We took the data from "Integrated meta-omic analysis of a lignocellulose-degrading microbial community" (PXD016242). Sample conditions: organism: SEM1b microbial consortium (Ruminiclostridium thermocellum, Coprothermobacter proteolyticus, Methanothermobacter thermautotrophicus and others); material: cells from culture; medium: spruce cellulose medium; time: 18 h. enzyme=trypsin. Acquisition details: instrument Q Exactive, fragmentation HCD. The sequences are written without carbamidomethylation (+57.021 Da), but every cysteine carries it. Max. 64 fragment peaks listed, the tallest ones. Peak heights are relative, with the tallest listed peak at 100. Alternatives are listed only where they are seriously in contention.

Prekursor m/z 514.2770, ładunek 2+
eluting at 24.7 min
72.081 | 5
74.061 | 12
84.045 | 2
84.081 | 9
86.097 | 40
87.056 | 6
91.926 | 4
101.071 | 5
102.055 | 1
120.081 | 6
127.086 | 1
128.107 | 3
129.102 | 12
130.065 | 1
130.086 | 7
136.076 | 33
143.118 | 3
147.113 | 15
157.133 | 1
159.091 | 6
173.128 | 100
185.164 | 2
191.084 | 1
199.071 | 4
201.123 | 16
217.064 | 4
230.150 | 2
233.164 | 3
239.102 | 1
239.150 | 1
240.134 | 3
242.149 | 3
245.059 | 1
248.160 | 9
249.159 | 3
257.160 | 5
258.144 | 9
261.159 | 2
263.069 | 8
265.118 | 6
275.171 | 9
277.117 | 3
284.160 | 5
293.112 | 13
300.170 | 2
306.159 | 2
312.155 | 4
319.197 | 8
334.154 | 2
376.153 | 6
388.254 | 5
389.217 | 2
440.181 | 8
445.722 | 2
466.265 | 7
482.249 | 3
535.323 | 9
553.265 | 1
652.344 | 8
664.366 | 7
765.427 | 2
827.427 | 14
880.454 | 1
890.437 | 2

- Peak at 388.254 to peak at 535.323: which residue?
  A difference of 147.069 is observed; it matches phenylalanine (F), residue mass 147.068.

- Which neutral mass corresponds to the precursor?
  Evaluating 2 × (m/z − 1.00728) gives 1026.539 Da.

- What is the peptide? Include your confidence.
  * SLYEFLQK (99%)

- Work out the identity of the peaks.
  - imm E-H2O, 84.05
- imm K-NH3, 84.08
- imm L/I, 86.10
- imm Q, 101.07
- imm E, 102.06
- imm F, 120.08
- y1-H2O, 129.10
- y1-NH3, 130.09
- imm Y, 136.08
- y1, 147.11
- a2, 173.13
- b2, 201.12
- int. FL-CO, 233.16
- int. LQ, 242.15
- y2-H2O, 257.16
- y2-NH3, 258.14
- int. FL, 261.16
- int. YE-CO, 265.12
- y2, 275.17
- int. EF, 277.12
- int. YE, 293.11
- y3, 388.25
- int. FLQ, 389.22
- int. YEF, 440.18
- y4, 535.32
- int. LYEF, 553.27
- y5, 664.37
- y6, 827.43
Probable co-eluting peptide: M(+15.99)DLWFATK (2+, m/z 514.25): y2 248.16, b2 263.07, y3 319.20, b3 376.15, y4 466.27, y5 652.34, y6 765.43, y7 880.45